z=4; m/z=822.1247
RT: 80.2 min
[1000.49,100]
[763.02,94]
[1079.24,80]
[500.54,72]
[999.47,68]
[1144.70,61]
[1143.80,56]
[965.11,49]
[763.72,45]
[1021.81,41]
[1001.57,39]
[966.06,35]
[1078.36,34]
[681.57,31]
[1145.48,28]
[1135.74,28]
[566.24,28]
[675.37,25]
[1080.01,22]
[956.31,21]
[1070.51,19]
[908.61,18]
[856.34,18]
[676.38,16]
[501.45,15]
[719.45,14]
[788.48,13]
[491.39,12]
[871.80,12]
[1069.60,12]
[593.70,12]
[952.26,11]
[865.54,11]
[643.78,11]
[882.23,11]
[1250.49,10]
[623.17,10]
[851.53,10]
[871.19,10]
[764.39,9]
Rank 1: ADNNFNKEQQ[Deamidated]N[Deamidated]AFYEILNMPNLNEEQR 10%; ADNNFNKEQ[Deamidated]QN[Deamidated]AFYEILNMPNLNEEQR 10%; ADN[Deamidated]NFNKEQQN[Deamidated]AFYEILNMPNLNEEQR 5%; ADNN[Deamidated]FNKEQQN[Deamidated]AFYEILNMPNLNEEQR 5%
Observed mass: 3284.470 Da
Peak labels (top candidate):
y8^2	500.54
y8	999.47
b19^2	1143.80
b16^2	965.11
b17^2	1021.81
b18^2	1078.36
y5	675.37
b15^2	908.61
y6	788.48
b18-H2O^2	1069.60
y14^2	882.23
y10^2	623.17
y21^3	871.19

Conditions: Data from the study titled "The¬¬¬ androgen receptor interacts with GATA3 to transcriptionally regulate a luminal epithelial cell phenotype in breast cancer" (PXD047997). The material is from Homo sapiens. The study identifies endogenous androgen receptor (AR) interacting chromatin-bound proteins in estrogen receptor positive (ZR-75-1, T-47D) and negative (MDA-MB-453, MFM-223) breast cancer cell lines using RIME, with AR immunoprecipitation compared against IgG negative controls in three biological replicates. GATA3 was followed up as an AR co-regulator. Sample details: material: breast cancer cell line chromatin; extract: chromatin immunoprecipitation (RIME). Protease used: trypsin. Mass spectrometer LTQ Orbitrap Velos, fragmentation CID. Expect fragment mass errors of up to 0.5 m/z.